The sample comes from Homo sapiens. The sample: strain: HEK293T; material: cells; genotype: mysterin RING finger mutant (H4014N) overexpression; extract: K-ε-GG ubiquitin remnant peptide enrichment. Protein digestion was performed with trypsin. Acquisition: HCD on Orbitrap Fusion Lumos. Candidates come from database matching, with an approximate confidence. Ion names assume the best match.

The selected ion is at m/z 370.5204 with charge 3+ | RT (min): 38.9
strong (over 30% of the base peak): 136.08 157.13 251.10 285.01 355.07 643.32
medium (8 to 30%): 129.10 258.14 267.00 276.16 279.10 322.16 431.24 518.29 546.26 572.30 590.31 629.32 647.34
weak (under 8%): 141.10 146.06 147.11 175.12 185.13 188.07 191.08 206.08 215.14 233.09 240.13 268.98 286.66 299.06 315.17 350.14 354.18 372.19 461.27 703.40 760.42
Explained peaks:
a2	251.10
imm. Y	136.08
y4	647.34
y3	518.29
b2	279.10
y2-H2O	258.14
y4-H2O	629.32
y1-H2O	129.10
y2	276.16
y4-H2O 2+	315.17
y5	760.42
b3	350.14
y1	147.11
Top candidate: DYALEK[GG]EK, very high, 99%
Modifications: a diglycine remnant of ubiquitin on K6
Monoisotopic mass: 1108.5401 Da
Precursor error: -0.6 ppm
Explained intensity: 36%
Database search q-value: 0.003
Species: Homo sapiens
Neutral mass: 1108.539 Da